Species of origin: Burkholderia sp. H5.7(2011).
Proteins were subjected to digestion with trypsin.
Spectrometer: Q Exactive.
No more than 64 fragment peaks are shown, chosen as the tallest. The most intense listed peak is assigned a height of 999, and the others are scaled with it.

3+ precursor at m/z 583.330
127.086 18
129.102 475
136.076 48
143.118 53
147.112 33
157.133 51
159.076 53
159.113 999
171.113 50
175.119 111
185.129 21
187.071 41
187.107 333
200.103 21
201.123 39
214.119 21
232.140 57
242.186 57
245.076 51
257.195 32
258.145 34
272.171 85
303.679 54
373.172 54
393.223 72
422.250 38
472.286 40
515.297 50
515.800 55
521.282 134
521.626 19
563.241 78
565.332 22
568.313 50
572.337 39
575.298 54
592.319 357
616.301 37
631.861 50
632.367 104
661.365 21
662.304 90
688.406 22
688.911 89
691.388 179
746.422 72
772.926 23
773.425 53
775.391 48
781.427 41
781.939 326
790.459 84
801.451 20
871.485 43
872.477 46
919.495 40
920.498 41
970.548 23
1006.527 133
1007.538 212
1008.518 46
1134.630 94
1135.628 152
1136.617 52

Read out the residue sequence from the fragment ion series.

The uncharged mass of the precursor at m/z 583.330 (3+) is 1746.968 Da.

y series, read from the C-terminus, beginning at water plus a proton (19.018):
y1 175.119: +156.101 = R
y3 393.223: +218.104 = perhaps A + F (order unknown)
y4 521.282: +128.059 = Q
y5 592.319: +71.037 = A
y6 691.388: +99.069 = V
y7 790.459: +99.071 = V
y8 919.495: +129.036 = E
y9 1006.527: +87.032 = S
y10 1134.630: +128.103 = K
Beyond the last y ion, up to the whole peptide (MH+): 613.35 = a gap (residues unknown)

b ladder, read from the N-terminal end, beginning with a proton (1.007):
b2 187.107: +186.100 = perhaps S + V (order unknown)
b3 258.145: +71.038 = A
b4 373.172: +115.027 = D

From b 373.172, y 1134.630 and the neutral mass: 241.18 = perhaps K + L/I (order unknown)

Reading, N- to C-terminus: [186.100]AD[241.18]KSEVVAQ[218.104]R (unresolved stretches are given as masses).

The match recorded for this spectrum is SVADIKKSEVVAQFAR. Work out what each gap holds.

SV accounts for the 186.100 gap (calc. 186.100).
IK accounts for the 241.18 gap (calc. 241.179).
FA accounts for the 218.104 gap (calc. 218.106).
Total: 1746.963 Da calculated, 1746.968 Da from the precursor.

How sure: secure, 99%
Assigned peaks: y1 at 175.119, y3 at 393.223, y4 at 521.282, y5 at 592.319, y6 at 691.388, y7 at 790.459, y8 at 919.495, y9 at 1006.527, y10 at 1134.630, y11^2 at 631.861, y12^2 at 688.406, y14^2 at 781.427, b2 at 187.107, b3 at 258.145, b4 at 373.172, y5-NH3 at 575.298, y7-NH3 at 773.425, y14-NH3^2 at 772.926, a2 at 159.113, int VA-CO at 143.118, int AD-CO at 159.076, int VA at 171.113, int AD at 187.071, int AQ at 200.103, int IK at 242.186, int KK at 257.195, y8 M+1 at 920.498